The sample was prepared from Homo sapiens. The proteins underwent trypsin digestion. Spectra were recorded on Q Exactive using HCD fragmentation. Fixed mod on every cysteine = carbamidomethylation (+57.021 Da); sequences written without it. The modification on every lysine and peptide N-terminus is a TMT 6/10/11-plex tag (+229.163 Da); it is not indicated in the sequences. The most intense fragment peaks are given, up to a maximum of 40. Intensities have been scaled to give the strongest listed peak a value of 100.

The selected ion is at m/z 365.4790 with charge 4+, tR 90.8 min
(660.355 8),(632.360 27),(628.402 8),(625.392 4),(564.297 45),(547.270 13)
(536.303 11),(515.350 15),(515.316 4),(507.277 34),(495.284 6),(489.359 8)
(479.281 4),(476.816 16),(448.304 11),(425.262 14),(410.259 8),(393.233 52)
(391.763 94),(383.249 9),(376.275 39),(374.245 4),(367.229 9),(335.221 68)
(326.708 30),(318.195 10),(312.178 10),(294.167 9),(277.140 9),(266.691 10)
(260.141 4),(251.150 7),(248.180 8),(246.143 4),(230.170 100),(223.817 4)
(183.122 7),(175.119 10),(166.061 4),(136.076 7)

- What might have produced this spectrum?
  YNGLIHRK (prob. 99%)

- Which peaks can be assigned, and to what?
  376.275 is y1+, 266.691 is y2++, 335.221 is y3++, 223.817 is y3+++, 391.763 is y4++, 448.304 is y5++, 476.816 is y6++, 393.233 is b1+, 507.277 is b2+, 564.297 is b3+, 515.350 is y2-NH3+, 326.708 is y3-NH3++, 383.249 is y4-NH3++, 547.270 is b3-NH3+, 660.355 is b4-NH3+, 479.281 is a2+, 536.303 is a3+, 251.150 is int IH, 294.167 is int HR, 136.076 is imm(Y), 230.170 is whole tag